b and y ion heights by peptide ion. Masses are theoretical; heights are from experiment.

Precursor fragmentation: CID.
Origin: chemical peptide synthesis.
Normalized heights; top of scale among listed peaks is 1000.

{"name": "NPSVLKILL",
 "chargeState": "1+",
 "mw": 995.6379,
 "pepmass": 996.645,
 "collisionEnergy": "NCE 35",
 "ions": {"299.135": [4, "b3"], "358.270": [1, "y3"], "398.203": [41, "b4"], "486.365": [46, "y4"], "511.287": [154, "b5"], "599.449": [72, "y5"], "639.382": [147, "b6"], "698.517": [19, "y6"], "752.466": [969, "b7"], "785.549": [57, "y7"], "865.551": [1000, "b8"], "882.602": [34, "y8"]}}

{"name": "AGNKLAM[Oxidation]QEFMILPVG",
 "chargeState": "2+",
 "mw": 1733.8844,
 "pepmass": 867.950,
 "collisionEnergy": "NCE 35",
 "ions": {"272.160": [176, "y3"], "371.204": [11, "b4"], "385.245": [171, "y4"], "480.234": [12, "b9 2+"], "484.288": [17, "b5"], "498.329": [8, "y5"], "553.769": [77, "b10 2+"], "555.325": [31, "b6"], "619.289": [352, "b11 2+"], "629.369": [17, "y6"], "675.831": [560, "b12 2+"], "702.360": [21, "b7"], "732.373": [405, "b13 2+"], "746.899": [13, "y13 2+"], "776.438": [21, "y7"], "780.899": [195, "b14 2+"], "803.920": [30, "y14 2+"], "830.419": [334, "b8"], "830.433": [334, "b15 2+"], "832.431": [35, "y15 2+"], "905.480": [108, "y8"], "959.461": [31, "b9"], "1033.539": [12, "y9"], "1106.530": [62, "b10"], "1180.574": [12, "y10"], "1237.570": [72, "b11"], "1251.611": [9, "y11"], "1350.654": [360, "b12"], "1364.695": [4, "y12"], "1463.739": [1000, "b13"], "1492.790": [7, "y13"]}}

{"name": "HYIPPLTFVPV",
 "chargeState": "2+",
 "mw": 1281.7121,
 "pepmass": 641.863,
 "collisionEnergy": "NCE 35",
 "ions": {"215.139": [423, "y2"], "301.130": [8, "b2"], "314.207": [23, "y3"], "411.729": [14, "b7 2+"], "414.214": [23, "b3"], "461.276": [6, "y4"], "485.263": [118, "b8 2+"], "511.266": [27, "b4"], "534.797": [410, "b9 2+"], "562.324": [20, "y5"], "583.324": [72, "b10 2+"], "721.403": [15, "b6"], "822.451": [11, "b7"], "869.513": [40, "y8"], "969.519": [35, "b8"], "1068.588": [1000, "b9"]}}

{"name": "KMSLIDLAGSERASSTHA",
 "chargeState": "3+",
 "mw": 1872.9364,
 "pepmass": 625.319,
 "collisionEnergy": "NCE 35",
 "ions": {"208.100": [1, "y4 2+"], "227.114": [41, "y2"], "260.143": [23, "b2"], "287.135": [1, "y6 2+"], "287.175": [1, "b5 2+"], "328.162": [10, "y3"], "347.175": [11, "b3"], "365.186": [13, "y7 2+"], "401.231": [4, "b7 2+"], "415.194": [22, "y4"], "460.259": [22, "b4"], "465.260": [12, "b9 2+"], "473.223": [13, "y9 2+"], "501.734": [40, "y10 2+"], "502.226": [35, "y5"], "537.252": [45, "y11 2+"], "573.263": [57, "y6"], "573.297": [57, "b11 2+"], "573.343": [57, "b5"], "593.794": [194, "y12 2+"], "651.308": [168, "y13 2+"], "651.348": [168, "b12 2+"], "686.866": [20, "b13 2+"], "688.370": [75, "b6"], "707.850": [204, "y14 2+"], "729.364": [37, "y7"], "730.382": [37, "b14 2+"], "764.392": [142, "y15 2+"], "773.898": [49, "b15 2+"], "801.454": [33, "b7"], "807.908": [826, "y16 2+"], "824.422": [245, "b16 2+"], "858.406": [17, "y8"], "872.491": [67, "b8"], "873.428": [1000, "y17 2+"], "892.952": [30, "b17 2+"], "929.512": [8, "b9"], "945.438": [14, "y9"], "1002.460": [63, "y10"], "1016.544": [4, "b10"], "1073.497": [40, "y11"], "1145.587": [5, "b11"], "1186.581": [11, "y12"], "1301.608": [12, "y13"], "1301.688": [12, "b12"], "1372.725": [1, "b13"], "1414.692": [2, "y14"]}}

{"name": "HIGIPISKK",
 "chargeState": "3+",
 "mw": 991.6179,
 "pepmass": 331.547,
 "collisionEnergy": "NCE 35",
 "ions": {"126.079": [1, "b2 2+"], "138.108": [3, "y2 2+"], "147.113": [33, "y1"], "181.624": [15, "y3 2+"], "211.132": [20, "b4 2+"], "238.166": [1, "y4 2+"], "251.150": [69, "b2"], "259.658": [354, "b5 2+"], "275.208": [12, "y2"], "286.692": [1000, "y5 2+"], "308.172": [73, "b3"], "316.200": [17, "b6 2+"], "343.234": [2, "y6 2+"], "359.716": [7, "b7 2+"], "362.240": [494, "y3"], "371.745": [54, "y7 2+"], "421.256": [844, "b4"], "428.287": [33, "y8 2+"], "475.324": [173, "y4"], "518.309": [36, "b5"], "572.377": [91, "y5"], "631.393": [13, "b6"], "685.461": [1, "y6"], "718.425": [2, "b7"], "742.482": [1, "y7"]}}

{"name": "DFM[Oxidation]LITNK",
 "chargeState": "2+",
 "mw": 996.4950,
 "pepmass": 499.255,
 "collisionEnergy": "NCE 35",
 "ions": {"147.113": [10, "y1"], "238.147": [2, "y4 2+"], "261.156": [89, "y2"], "263.103": [120, "b2"], "362.203": [582, "y3"], "368.207": [110, "y6 2+"], "410.138": [243, "b3"], "441.741": [133, "y7 2+"], "475.287": [321, "y4"], "523.222": [1000, "b4"], "588.372": [406, "y5"], "636.306": [474, "b5"], "735.407": [528, "y6"], "737.354": [125, "b6"], "851.397": [29, "b7"], "882.475": [2, "y7"]}}

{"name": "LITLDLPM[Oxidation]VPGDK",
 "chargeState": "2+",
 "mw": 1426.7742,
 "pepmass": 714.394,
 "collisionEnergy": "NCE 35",
 "ions": {"227.175": [36, "b2"], "262.140": [8, "y2"], "319.161": [25, "y3"], "328.223": [83, "b3"], "380.189": [10, "y7 2+"], "416.214": [1000, "y4"], "436.731": [2, "y8 2+"], "441.307": [41, "b4"], "494.244": [8, "y9 2+"], "515.282": [74, "y5"], "550.786": [10, "y10 2+"], "556.334": [214, "b5"], "601.310": [325, "y11 2+"], "657.852": [52, "y12 2+"], "662.318": [31, "y6"], "669.418": [381, "b6"], "759.371": [971, "y7"], "766.471": [13, "b7"], "872.455": [314, "y8"], "913.506": [57, "b8"], "987.482": [452, "y9"], "1012.575": [794, "b9"], "1100.566": [149, "y10"], "1109.627": [11, "b10"], "1166.649": [14, "b11"], "1201.613": [374, "y11"], "1281.676": [31, "b12"], "1314.697": [2, "y12"]}}

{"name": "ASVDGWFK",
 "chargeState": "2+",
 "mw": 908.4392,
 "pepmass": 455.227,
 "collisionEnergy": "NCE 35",
 "ions": {"147.113": [15, "y1"], "159.076": [117, "b2"], "258.145": [28, "b3"], "269.145": [1, "y4 2+"], "294.181": [60, "y2"], "373.172": [124, "b4"], "376.192": [202, "y6 2+"], "419.708": [137, "y7 2+"], "430.193": [12, "b5"], "480.261": [26, "y3"], "537.282": [226, "y4"], "616.273": [24, "b6"], "652.309": [1000, "y5"], "751.377": [559, "y6"], "763.341": [29, "b7"], "838.409": [100, "y7"]}}

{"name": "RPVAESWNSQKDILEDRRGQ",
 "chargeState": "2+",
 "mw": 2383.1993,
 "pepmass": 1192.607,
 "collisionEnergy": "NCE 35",
 "ions": {"353.230": [3, "b3"], "360.199": [38, "y3"], "424.267": [15, "b4"], "516.300": [331, "y4"], "553.309": [189, "b5"], "578.281": [13, "b10 2+"], "615.333": [5, "y10 2+"], "631.327": [86, "y5"], "640.341": [9, "b6"], "642.328": [2, "b11 2+"], "679.363": [1, "y11 2+"], "722.879": [1, "y12 2+"], "760.370": [1, "y6"], "779.900": [1, "y13 2+"], "826.421": [24, "b7"], "873.454": [9, "y7"], "877.447": [3, "b15 2+"], "916.456": [8, "y15 2+"], "940.464": [197, "b8"], "986.538": [346, "y8"], "1013.011": [30, "b17 2+"], "1027.496": [20, "b9"], "1066.030": [258, "y18 2+"], "1091.062": [63, "b18 2+"], "1101.565": [235, "y9"], "1114.556": [193, "y19 2+"], "1119.572": [251, "b19 2+"], "1155.554": [47, "b10"], "1229.660": [7, "y10"], "1283.649": [191, "b11"], "1357.718": [11, "y11"], "1398.676": [1000, "b12"], "1444.750": [41, "y12"], "1511.760": [14, "b13"], "1558.793": [5, "y13"], "1624.844": [15, "b14"], "1744.873": [11, "y14"], "1753.887": [305, "b15"], "1831.905": [58, "y15"], "1868.914": [456, "b16"], "1960.947": [1, "y16"]}}

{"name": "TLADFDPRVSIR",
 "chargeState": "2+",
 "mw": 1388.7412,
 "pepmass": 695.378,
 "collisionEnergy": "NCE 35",
 "ions": {"215.139": [16, "b2"], "286.176": [17, "b3"], "288.203": [21, "y2"], "364.232": [1000, "y6 2+"], "375.235": [20, "y3"], "401.203": [34, "b4"], "458.730": [5, "b8 2+"], "474.303": [48, "y4"], "495.280": [136, "y8 2+"], "508.264": [3, "b9 2+"], "548.271": [21, "b5"], "552.793": [20, "y9 2+"], "588.312": [40, "y10 2+"], "608.322": [11, "b11 2+"], "630.405": [34, "y5"], "663.298": [283, "b6"], "727.457": [719, "y6"], "760.351": [4, "b7"], "842.484": [15, "y7"], "916.452": [15, "b8"], "989.553": [9, "y8"], "1015.521": [14, "b9"], "1102.553": [12, "b10"], "1104.580": [7, "y9"], "1175.617": [8, "y10"], "1215.637": [44, "b11"], "1288.701": [1, "y11"]}}

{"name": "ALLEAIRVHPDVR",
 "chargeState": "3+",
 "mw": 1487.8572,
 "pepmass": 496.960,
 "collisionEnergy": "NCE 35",
 "ions": {"175.119": [47, "y1"], "185.128": [86, "b2"], "195.111": [7, "y3 2+"], "243.637": [43, "y4 2+"], "274.187": [449, "y2"], "298.213": [29, "b3"], "312.167": [25, "y5 2+"], "361.701": [20, "y6 2+"], "384.242": [46, "b7 2+"], "389.214": [14, "y3"], "427.255": [30, "b4"], "433.777": [15, "b8 2+"], "439.751": [109, "y7 2+"], "486.267": [194, "y4"], "496.293": [1, "y8 2+"], "502.306": [20, "b9 2+"], "531.812": [107, "y9 2+"], "596.333": [361, "y10 2+"], "608.346": [589, "b11 2+"], "611.376": [14, "b6"], "623.326": [47, "y5"], "652.875": [1000, "y11 2+"], "709.417": [42, "y12 2+"], "722.394": [11, "y6"], "767.477": [14, "b7"], "866.546": [34, "b8"], "878.495": [4, "y7"], "991.580": [1, "y8"], "1003.605": [9, "b9"]}}